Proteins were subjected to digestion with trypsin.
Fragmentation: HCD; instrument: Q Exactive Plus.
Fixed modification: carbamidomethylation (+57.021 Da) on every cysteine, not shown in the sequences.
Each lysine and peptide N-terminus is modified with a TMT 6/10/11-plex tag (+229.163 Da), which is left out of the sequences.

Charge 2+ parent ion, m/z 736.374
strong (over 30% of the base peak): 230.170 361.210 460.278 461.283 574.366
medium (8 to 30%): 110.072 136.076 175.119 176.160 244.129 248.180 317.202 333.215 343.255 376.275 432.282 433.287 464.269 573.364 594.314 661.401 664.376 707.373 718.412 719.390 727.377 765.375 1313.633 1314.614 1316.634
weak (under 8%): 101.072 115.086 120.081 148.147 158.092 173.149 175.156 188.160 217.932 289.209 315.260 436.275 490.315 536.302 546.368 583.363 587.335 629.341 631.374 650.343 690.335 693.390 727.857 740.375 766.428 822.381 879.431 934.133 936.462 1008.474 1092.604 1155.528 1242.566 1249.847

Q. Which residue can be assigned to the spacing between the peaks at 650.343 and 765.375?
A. The interval measures 115.032 and matches aspartate (D), residue mass 115.027.

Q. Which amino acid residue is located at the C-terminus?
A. Lysine, K.

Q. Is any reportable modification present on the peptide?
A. No reportable modification.

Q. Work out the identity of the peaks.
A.
| m/z | ion |
|---|---|
| 376.275 | y1 |
| 536.302 | y2 |
| 707.373 | y4 |
| 1008.474 | y6 |
| 1155.528 | y7 |
| 317.202 | b1 |
| 464.269 | b2 |
| 650.343 | b3 |
| 765.375 | b4 |
| 879.431 | b5 |
| 690.335 | y4-NH3 |
| 289.209 | a1 |
| 436.275 | a2 |
| 727.377 | precursor-H2O++ |
| 727.857 | precursor-NH3++ |
| 120.081 | immonium F |
| 230.170 | whole tag |

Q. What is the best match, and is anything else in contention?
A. SFWDNGCK
Match confidence: 0.99
Runners-up: -

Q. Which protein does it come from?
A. Sulfotransferase (SULT1B, A0A8V0XP18), residues 118 to 125.

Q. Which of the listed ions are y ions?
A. y1, y2, y4, y6 and y7.